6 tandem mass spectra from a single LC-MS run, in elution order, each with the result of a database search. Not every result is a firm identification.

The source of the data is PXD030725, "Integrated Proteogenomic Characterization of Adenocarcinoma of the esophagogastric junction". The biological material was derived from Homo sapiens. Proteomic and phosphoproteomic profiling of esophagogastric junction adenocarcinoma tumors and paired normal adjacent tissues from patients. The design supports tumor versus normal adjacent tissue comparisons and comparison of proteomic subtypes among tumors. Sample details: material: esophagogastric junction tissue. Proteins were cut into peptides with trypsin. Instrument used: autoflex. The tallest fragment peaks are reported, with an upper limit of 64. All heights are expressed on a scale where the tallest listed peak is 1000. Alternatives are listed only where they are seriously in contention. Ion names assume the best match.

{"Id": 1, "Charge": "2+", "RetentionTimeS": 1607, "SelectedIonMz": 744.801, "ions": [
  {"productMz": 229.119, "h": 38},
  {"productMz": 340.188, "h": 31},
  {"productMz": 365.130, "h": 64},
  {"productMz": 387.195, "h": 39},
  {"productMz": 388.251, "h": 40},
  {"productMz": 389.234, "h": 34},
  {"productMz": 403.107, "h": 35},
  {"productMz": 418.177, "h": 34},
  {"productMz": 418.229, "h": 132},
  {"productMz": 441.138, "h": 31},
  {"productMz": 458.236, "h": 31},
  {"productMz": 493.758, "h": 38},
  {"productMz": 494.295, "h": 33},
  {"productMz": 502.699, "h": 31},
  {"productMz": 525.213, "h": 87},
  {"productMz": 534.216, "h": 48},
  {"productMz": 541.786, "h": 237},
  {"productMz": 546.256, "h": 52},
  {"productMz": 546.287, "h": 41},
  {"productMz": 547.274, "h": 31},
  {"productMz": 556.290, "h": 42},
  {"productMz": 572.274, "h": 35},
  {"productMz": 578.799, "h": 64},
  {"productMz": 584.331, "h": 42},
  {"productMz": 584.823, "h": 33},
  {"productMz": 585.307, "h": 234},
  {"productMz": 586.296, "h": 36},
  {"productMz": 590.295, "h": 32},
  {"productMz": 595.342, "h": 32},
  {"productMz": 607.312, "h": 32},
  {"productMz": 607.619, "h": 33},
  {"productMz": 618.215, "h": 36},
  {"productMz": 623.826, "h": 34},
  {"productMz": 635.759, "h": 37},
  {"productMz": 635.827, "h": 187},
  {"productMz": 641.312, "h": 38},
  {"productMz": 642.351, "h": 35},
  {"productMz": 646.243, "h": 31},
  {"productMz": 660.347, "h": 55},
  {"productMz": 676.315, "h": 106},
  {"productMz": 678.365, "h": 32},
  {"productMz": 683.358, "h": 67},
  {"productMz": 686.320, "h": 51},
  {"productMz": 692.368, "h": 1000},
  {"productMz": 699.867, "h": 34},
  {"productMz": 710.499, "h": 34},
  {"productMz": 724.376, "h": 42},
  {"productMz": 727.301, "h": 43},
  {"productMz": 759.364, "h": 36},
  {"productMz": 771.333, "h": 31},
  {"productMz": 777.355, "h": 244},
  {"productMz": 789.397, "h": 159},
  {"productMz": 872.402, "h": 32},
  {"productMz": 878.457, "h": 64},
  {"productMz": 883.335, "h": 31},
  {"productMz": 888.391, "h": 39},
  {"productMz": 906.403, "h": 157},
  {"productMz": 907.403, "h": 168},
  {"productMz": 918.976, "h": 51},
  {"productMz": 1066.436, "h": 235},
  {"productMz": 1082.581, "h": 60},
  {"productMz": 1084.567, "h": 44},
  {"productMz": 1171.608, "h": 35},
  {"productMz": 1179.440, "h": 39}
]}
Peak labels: 418.229 [y(4)+] | 547.274 [y(5)+ +E] | 676.315 [y(6)+ +E] | 777.355 [y(7)+ +T] | 906.403 [y(8)+ +E] | 1066.436 [y(9)+ +C[Carbamidomethyl]] | 635.759 [y(11)++ +GF] | 888.391 [y(8)-H2O+] | 525.213 [y(9)-NH3++] | 365.130 [int. GFC[Carbamidomethyl]] | 907.403 [y(8)+ 13C]
Interpretation: W[Dioxidation]GFC[Carbamidomethyl]ETEEEAAK
Posterior probability: 0.85
Modifications: dioxidation on W1 and carbamidomethylation on C4
Order not fixed by the main ion series: G2-F3, E9-K12

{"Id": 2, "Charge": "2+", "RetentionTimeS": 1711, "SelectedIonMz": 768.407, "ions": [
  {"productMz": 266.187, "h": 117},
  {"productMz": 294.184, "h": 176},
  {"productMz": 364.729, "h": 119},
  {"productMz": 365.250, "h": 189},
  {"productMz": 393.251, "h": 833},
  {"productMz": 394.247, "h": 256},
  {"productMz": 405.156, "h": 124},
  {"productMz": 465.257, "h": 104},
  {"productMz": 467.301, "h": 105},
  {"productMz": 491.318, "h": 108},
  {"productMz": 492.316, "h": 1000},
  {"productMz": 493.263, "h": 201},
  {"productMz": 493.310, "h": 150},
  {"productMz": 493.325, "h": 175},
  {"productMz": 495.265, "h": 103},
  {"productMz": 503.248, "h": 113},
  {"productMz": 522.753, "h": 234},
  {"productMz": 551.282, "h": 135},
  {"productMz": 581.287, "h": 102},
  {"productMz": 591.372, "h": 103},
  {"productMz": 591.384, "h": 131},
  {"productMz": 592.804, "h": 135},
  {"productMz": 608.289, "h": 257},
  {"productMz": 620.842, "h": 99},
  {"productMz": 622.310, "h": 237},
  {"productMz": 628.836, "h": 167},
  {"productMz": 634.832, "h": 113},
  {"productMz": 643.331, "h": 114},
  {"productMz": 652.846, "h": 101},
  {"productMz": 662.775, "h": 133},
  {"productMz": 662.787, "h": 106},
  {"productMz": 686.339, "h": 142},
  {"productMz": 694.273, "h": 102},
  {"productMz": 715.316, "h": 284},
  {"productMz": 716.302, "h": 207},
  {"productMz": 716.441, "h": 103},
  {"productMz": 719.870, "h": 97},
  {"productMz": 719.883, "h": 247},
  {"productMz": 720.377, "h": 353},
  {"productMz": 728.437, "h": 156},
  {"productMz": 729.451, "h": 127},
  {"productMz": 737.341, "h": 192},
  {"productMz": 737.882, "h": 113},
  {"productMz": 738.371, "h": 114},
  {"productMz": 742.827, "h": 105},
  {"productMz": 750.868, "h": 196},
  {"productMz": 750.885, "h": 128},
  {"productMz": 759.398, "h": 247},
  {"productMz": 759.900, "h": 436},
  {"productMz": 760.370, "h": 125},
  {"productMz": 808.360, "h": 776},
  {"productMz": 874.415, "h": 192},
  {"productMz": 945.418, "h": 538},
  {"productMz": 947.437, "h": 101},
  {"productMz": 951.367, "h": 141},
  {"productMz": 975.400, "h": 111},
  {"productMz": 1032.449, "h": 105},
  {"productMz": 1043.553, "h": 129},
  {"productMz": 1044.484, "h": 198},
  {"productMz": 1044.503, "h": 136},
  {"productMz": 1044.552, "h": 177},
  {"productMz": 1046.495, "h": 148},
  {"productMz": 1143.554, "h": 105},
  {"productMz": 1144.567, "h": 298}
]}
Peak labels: nothing assigned
Interpretation: unknown

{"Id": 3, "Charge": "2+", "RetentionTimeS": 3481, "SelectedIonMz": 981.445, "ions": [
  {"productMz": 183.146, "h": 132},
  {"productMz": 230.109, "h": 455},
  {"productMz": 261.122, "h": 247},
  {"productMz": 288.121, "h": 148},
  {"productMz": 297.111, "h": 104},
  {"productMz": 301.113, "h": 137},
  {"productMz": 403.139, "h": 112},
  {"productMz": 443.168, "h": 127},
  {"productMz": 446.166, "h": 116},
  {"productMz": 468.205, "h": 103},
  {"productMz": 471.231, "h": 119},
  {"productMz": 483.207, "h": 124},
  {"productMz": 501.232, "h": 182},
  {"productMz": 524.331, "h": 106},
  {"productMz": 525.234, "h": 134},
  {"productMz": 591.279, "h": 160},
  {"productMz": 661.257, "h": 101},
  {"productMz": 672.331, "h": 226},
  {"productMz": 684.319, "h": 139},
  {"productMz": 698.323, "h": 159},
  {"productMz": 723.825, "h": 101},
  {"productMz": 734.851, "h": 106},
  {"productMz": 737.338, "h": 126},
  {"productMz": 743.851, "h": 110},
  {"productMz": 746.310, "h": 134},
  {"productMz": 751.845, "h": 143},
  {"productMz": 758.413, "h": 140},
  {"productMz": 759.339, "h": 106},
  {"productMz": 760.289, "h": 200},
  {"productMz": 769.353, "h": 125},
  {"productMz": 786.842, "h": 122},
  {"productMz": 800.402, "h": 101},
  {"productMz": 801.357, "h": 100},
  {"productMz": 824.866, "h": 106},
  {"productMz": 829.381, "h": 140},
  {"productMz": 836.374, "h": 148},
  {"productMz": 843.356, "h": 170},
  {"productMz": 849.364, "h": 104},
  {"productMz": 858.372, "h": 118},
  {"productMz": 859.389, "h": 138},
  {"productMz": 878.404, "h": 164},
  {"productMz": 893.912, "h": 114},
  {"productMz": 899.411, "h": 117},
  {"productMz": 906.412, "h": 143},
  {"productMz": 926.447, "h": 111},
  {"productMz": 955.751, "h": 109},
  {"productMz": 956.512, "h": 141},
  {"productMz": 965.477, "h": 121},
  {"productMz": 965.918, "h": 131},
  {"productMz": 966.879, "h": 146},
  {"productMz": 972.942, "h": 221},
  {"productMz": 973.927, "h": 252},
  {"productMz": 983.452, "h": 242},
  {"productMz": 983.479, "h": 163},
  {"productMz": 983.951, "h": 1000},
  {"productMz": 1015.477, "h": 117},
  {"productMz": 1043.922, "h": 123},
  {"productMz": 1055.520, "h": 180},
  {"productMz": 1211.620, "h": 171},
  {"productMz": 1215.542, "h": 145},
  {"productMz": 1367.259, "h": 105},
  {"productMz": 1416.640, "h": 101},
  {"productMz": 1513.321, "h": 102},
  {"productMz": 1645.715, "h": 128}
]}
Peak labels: 230.109 [y(2)+ +PN] | 672.331 [y(6)+] | 1055.520 [y(9)+ +HFV] | 446.166 [b(4)+] | 760.289 [b(7)+ +DAQ] | 759.339 [b(13)++] | 1645.715 [b(14)+ +Q] | 858.372 [b(15)-NH3++] | 906.412 [b(16)-H2O++]
Interpretation: MDQADAQFHFVLNQSPN
Posterior probability: 0.80

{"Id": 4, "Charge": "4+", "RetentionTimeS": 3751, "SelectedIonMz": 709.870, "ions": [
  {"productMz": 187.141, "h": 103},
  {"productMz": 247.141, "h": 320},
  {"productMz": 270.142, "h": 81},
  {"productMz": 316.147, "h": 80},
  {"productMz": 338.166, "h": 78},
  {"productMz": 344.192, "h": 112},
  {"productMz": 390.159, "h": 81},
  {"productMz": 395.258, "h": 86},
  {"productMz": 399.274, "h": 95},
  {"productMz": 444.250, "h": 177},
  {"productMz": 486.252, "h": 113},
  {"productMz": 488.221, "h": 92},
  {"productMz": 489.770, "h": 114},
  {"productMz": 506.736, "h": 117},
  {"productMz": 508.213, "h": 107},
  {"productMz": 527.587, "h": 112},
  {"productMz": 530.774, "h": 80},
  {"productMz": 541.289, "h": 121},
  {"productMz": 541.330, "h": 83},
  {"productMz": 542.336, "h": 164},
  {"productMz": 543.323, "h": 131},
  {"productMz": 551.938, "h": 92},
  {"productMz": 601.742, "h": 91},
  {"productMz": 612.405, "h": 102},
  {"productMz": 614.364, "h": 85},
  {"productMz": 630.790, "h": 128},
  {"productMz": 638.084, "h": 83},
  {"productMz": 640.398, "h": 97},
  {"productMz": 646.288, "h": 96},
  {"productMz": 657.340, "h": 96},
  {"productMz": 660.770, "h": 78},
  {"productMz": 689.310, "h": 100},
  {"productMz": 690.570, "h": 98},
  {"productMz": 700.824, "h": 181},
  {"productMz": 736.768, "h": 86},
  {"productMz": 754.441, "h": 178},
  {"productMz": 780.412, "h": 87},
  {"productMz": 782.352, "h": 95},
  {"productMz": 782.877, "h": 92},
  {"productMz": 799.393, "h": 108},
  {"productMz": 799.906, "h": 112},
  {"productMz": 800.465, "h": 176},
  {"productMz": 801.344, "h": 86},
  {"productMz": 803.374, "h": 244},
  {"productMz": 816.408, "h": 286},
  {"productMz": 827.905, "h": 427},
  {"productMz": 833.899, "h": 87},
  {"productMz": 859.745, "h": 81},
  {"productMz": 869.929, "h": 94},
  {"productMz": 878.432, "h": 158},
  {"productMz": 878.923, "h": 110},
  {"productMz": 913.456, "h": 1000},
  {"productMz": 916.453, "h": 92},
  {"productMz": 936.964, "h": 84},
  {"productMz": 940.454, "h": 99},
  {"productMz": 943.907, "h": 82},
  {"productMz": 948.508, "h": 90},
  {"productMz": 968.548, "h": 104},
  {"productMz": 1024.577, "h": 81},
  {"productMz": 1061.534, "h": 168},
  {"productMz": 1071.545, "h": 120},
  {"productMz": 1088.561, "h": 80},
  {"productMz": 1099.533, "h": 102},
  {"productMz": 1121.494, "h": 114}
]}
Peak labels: 803.374 [y(7)+] | 799.393 [y(14)++] | 827.905 [y(15)++ +G] | 878.432 [y(16)++ +T] | 541.330 [b(6)+] | 640.398 [b(7)+ +V] | 754.441 [b(9)+ +GG] | 968.548 [b(11)+ +VD] | 1061.534 [y(20)-H2O++] | 612.405 [a(7)+]
Interpretation: VGASLIVGGVDLTGPQLYGVHPHGSYSR
Posterior probability: 0.90
Modifications: none
Order not fixed by the main ion series: V1-I6, V10-D11, P15-H21, P22-R28

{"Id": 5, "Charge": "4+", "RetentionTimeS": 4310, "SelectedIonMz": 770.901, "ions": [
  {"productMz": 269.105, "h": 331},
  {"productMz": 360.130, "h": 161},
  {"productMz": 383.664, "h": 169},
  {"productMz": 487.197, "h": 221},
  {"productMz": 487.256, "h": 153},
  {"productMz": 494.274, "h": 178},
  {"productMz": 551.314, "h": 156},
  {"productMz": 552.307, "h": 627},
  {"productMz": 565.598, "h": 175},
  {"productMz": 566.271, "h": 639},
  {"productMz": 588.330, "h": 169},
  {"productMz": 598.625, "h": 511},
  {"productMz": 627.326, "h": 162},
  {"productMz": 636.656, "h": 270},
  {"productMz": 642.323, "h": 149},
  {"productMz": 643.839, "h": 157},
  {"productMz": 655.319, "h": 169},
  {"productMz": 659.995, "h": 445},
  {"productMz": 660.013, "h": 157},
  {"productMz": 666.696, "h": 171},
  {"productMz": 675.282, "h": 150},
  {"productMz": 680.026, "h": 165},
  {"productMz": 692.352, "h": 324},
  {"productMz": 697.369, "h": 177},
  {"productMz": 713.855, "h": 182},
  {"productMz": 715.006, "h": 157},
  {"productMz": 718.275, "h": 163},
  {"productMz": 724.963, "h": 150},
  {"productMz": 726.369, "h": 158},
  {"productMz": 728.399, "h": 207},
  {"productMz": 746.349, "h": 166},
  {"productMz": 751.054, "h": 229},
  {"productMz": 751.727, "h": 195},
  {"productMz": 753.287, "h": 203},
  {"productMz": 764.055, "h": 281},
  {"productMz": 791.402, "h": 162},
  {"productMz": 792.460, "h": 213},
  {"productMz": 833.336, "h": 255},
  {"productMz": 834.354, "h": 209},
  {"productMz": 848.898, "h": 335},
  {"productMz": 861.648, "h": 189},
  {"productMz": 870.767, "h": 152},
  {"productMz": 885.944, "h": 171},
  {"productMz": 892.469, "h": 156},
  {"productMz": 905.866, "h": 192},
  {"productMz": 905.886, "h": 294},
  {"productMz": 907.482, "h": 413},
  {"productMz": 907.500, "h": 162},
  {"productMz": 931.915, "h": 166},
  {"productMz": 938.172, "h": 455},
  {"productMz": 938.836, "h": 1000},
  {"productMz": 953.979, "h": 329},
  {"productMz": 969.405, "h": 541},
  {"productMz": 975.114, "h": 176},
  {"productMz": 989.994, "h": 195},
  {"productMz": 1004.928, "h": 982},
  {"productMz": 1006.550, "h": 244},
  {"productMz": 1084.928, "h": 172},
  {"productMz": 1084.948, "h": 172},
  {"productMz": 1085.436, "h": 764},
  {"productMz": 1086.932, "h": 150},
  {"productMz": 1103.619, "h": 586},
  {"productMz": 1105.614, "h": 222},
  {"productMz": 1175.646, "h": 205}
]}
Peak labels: 551.314 [y(5)+] | 792.460 [y(7)+ +QL] | 907.482 [y(8)+ +D] | 1006.550 [y(9)+ +V] | 1103.619 [y(10)+ +P] | 552.307 [y(10)++] | 938.172 [y(25)+++] | 269.105 [b(2)+ +HM] | 565.598 [b(14)+++] | 598.625 [b(15)+++ +V] | 953.979 [b(16)++ +L] | 659.995 [b(17)+++ +A] | 692.352 [b(18)+++ +P]
Interpretation: HMPPFC[Carbamidomethyl]SISHLHLHVLAPVDQLGFLSK
Posterior probability: 0.90
Modifications: carbamidomethylation on C6
Order not fixed by the main ion series: H1-M2, P3-H14, Q21-L22, G23-K27

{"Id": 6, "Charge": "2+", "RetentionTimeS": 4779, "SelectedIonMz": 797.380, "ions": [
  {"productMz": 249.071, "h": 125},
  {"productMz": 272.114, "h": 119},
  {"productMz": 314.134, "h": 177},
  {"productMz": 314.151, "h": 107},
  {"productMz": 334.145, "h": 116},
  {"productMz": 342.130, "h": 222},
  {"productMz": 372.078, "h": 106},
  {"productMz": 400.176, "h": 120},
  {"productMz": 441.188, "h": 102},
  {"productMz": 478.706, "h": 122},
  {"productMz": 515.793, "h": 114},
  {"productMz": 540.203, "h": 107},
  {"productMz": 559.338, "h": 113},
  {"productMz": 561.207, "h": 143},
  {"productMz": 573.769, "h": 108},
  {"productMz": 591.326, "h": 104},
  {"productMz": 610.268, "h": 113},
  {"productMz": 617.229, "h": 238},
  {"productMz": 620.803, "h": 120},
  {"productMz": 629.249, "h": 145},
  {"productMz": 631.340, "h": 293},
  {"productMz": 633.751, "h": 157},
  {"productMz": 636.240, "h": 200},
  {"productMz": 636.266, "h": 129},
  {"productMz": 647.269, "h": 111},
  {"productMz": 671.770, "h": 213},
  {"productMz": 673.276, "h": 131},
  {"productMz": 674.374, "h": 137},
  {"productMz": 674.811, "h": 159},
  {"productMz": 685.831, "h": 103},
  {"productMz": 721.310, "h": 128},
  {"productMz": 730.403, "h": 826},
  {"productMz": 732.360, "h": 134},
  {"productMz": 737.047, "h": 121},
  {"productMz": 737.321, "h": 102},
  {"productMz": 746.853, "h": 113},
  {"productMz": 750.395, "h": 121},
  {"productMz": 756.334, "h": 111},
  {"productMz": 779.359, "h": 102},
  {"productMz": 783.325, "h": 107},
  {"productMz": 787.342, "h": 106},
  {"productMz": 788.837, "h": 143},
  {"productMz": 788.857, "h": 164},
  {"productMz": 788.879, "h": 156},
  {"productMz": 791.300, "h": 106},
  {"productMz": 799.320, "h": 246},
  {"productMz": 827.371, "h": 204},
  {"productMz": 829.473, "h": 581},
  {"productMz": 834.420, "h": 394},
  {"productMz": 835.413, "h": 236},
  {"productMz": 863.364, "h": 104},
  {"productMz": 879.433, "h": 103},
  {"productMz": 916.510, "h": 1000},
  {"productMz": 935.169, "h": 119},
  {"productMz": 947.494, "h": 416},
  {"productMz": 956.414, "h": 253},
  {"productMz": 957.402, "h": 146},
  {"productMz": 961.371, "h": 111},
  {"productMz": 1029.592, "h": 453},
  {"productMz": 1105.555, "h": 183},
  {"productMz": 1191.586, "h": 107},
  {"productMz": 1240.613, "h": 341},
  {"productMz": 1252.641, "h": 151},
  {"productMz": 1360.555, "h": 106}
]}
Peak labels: 674.374 [y(6)+] | 834.420 [y(7)+ +C[Carbamidomethyl]] | 947.494 [y(8)+ +L] | 1105.555 [y(10)+ +SA] | 1252.641 [y(11)+ +F] | 342.130 [b(3)+ +PDE] | 647.269 [b(6)+ +FSA] | 629.249 [b(6)-H2O+] | 314.134 [a(3)+] | 788.879 [parent-NH3++]
Interpretation: PDEFSALC[Carbamidomethyl]DLLGTR
Posterior probability: 0.85
Modifications: carbamidomethylation on C8
Order not fixed by the main ion series: P1-E3, S5-A6, D9-R14